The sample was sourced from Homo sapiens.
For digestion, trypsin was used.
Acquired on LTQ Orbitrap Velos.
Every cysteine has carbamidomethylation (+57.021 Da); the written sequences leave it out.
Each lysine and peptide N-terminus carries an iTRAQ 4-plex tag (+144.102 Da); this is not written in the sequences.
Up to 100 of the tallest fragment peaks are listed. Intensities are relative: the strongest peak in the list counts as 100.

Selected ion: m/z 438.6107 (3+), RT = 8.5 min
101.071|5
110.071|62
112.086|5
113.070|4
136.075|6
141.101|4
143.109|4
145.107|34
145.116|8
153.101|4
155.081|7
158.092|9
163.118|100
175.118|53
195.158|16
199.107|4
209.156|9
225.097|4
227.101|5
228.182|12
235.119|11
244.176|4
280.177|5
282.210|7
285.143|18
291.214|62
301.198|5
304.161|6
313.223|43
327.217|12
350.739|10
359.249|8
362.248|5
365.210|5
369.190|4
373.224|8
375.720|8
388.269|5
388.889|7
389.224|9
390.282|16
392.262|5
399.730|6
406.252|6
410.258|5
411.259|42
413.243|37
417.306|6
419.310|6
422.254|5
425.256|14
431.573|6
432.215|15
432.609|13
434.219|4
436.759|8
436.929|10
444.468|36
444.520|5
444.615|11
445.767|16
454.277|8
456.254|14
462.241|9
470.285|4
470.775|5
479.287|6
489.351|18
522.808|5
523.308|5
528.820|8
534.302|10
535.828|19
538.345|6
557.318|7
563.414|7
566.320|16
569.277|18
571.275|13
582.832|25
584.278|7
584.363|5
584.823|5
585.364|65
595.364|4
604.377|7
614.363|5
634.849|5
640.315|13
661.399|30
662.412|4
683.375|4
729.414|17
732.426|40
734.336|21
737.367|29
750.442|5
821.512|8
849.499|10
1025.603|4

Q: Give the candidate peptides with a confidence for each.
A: KVHGDVVK
Confidence in the match: 99%
Close rivals: none

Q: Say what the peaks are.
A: H immonium at 110.071 | tag ion at 145.107 | b1++ at 209.156 | y1+ at 291.214 | b3++ at 327.217 | y2+ at 390.282 | y6++ at 399.730 | b5++ at 413.243 | b1+ at 417.306 | prec-H2O+++ at 432.609 | y3+ at 489.351 | y4+ at 604.377 | y5+ at 661.399

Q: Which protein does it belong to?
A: Inositol 1,4,5-trisphosphate-gated calcium channel ITPR3 (ITPR3, Q14573), residues 110 to 117.

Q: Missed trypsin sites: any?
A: Yes; the enzyme missed 1, after K1.

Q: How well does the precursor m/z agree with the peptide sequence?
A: We calculate m/z 438.6137, so the error is -6.8 ppm.